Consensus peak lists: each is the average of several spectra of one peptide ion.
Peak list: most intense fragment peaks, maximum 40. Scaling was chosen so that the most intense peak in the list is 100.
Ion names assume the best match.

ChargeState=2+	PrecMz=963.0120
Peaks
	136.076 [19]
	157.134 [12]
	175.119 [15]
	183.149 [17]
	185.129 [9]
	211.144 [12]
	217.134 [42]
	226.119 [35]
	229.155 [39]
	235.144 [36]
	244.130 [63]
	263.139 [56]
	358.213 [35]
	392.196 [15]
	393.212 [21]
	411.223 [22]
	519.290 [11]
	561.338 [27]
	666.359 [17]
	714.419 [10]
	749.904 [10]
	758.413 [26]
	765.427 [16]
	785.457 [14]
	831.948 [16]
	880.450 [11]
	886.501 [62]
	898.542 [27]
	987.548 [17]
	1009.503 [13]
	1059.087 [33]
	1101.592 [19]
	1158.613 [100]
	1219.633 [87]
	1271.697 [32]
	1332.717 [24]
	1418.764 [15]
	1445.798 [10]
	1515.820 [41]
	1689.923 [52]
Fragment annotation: 175.119 (y1), 561.338 (y5), 886.501 (y8), 987.548 (y9), 1101.592 (y10), 1158.613 (y11), 1271.697 (y12), 1418.764 (y13), 1515.820 (y14), 758.413 (y14 2+), 831.948 (y15 2+), 263.139 (b2), 749.904 (y14-NH3 2+), 392.196 (b3-H2O), 235.144 (a2), 183.149 (int PI-CO), 211.144 (int PI), 358.213 (int PFI), 136.076 (imm(Y))
Putative IDs: {"YVFPFIGNTPIDTLTAR": 0.99}
PTMs: none
Intensity explained: 50%
Backbone bonds with an ion: 10 of 16

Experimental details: The sample was sourced from Escherichia coli. The technique used to fragment the peptides was HCD.